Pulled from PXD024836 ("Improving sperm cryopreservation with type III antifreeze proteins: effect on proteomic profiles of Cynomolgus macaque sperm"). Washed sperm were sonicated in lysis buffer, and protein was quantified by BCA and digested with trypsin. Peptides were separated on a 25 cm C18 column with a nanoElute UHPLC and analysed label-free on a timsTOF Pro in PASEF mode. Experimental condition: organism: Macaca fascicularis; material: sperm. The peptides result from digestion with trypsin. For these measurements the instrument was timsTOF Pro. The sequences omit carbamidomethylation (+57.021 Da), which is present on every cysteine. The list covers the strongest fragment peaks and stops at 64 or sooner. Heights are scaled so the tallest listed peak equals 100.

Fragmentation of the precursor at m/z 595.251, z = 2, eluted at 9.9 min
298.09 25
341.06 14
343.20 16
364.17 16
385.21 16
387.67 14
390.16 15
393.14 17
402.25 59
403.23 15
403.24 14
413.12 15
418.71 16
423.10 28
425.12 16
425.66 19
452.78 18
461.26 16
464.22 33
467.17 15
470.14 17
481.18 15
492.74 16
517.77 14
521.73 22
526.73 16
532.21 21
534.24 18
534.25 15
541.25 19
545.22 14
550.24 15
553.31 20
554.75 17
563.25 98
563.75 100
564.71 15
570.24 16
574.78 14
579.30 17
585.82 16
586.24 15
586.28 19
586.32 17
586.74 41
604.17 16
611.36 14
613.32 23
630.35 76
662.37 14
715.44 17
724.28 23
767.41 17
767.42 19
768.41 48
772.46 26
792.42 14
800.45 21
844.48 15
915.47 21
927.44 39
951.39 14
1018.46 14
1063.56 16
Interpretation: M[Oxidation]DCHDLLNR, probability 99%
Calculated monoisotopic mass: 1188.5016 Da | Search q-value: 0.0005 | Observed mass: 1188.487 Da | Termini: one end was not made by the enzyme | Residues whose order the peaks leave open: D5-L6, L7-R9
Matched peaks:
298.09 25 ?
341.06 14 ?
343.20 16 ?
364.17 16 ?
385.21 16 y3-NH3
387.67 14 ?
390.16 15 ?
393.14 17 ?
402.25 59 y3
403.23 15 ?
403.24 14 ?
413.12 15 ?
418.71 16 ?
423.10 28 b3
425.12 16 ?
425.66 19 ?
452.78 18 ?
461.26 16 ?
464.22 33 y7 2+
467.17 15 ?
470.14 17 ?
481.18 15 ?
492.74 16 ?
517.77 14 ?
521.73 22 y8 2+
526.73 16 ?
532.21 21 ?
534.24 18 ?
534.25 15 ?
541.25 19 ?
545.22 14 ?
550.24 15 ?
553.31 20 ?
554.75 17 ?
563.25 98 precursor-CH4SO 2+
563.75 100 precursor-CH4SO 2+ isotope
564.71 15 ?
570.24 16 ?
574.78 14 ?
579.30 17 ?
585.82 16 ?
586.24 15 precursor-H2O 2+
586.28 19 ?
586.32 17 ?
586.74 41 precursor-NH3 2+
604.17 16 ?
611.36 14 ?
613.32 23 y5-NH3
630.35 76 y5
662.37 14 ?
715.44 17 ?
724.28 23 ?
767.41 17 ?
767.42 19 y6
768.41 48 ?
772.46 26 ?
792.42 14 ?
800.45 21 ?
844.48 15 ?
915.47 21 ?
927.44 39 y7
951.39 14 b8-CH4SO
1018.46 14 ?
1063.56 16 ?